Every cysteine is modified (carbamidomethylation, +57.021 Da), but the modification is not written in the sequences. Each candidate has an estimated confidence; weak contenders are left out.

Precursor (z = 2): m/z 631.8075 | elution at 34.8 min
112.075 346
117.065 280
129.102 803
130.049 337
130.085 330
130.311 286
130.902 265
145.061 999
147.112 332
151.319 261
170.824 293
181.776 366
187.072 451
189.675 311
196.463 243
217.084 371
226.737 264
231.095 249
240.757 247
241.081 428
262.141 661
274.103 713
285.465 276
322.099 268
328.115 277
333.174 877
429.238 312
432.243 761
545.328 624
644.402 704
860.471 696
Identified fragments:
  147.112 y1 +K
  262.141 y2 +D
  333.174 y3 +A
  432.243 y4 +V
  545.328 y5 +L
  644.402 y6 +V
  860.471 y8 +SE
  145.061 b2 +SG
  274.103 b3 +E
  129.102 y1-H2O
  130.085 y1-NH3
  117.065 a2
  187.072 internal GE
Candidate: SGEESEVLVADK
Reliability: 99%
Alternative assignments: none found
Modified residues: none
Elemental formula: C52H87N13O23
Calculated mass: 1261.6038 Da
Intensity explained: 60%
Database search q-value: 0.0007
Neutral mass: 1261.600 Da
Stretches of unproven order: S1-G2, S5-E6

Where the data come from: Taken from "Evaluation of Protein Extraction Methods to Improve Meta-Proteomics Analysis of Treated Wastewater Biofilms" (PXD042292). The study compares protein extraction methods for metaproteomics of reclaimed water biofilms. Six methods (B-PER, RIPA, PreOmics, SDS, AllPrep, Urea) were tested on a mixed culture of four bacteria, and the best four were then applied to non-chlorinated and chlorinated treated wastewater effluent biofilms. Lysis at 99 °C in method-specific buffer, TCA precipitation, acetone washes, urea resuspension, FASP trypsin digestion, C18 desalting; nanoLC on PepMap C18 (98 min gradient), Q Exactive HF, DDA top-20 HCD. The sample was digested using trypsin. Mass spectrometer used: Q Exactive HF.